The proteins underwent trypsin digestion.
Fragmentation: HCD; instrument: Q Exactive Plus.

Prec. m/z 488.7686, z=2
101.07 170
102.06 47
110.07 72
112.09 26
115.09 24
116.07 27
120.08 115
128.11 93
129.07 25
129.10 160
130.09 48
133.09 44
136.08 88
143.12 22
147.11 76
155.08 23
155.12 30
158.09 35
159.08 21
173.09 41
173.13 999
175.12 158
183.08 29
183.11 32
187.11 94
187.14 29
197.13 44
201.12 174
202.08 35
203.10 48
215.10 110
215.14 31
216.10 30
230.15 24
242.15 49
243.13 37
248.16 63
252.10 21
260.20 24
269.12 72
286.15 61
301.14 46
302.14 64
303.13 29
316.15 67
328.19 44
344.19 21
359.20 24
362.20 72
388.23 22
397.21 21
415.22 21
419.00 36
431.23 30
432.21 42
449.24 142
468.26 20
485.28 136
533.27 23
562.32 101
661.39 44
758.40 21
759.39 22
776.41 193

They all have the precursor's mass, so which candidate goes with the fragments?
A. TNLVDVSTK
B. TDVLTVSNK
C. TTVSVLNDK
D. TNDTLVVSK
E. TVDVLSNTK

The peptide is TVDVLSNTK (E). For the b and y ions, the match counts are 3 for A, 3 for B, 2 for C, 2 for D and 10 for E.

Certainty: secure, 99%
Peak annotations: 129.10 y1-H2O; 130.09 y1-NH3; 147.11 y1; 173.13 a2; 183.11 b2-H2O; 187.11 VD-CO internal; 201.12 b2; 202.08 SN internal; 215.10 VD internal; 216.10 NT internal; 230.15 y2-H2O; 248.16 y2; 303.13 SNT internal; 316.15 b3; 328.19 DVL internal; 344.19 y3-H2O; 362.20 y3; 397.21 b4-H2O; 415.22 b4; 431.23 y4-H2O; 432.21 y4-NH3; 449.24 y4; 562.32 y5; 661.39 y6; 758.40 y7-H2O; 759.39 y7-NH3; 776.41 y7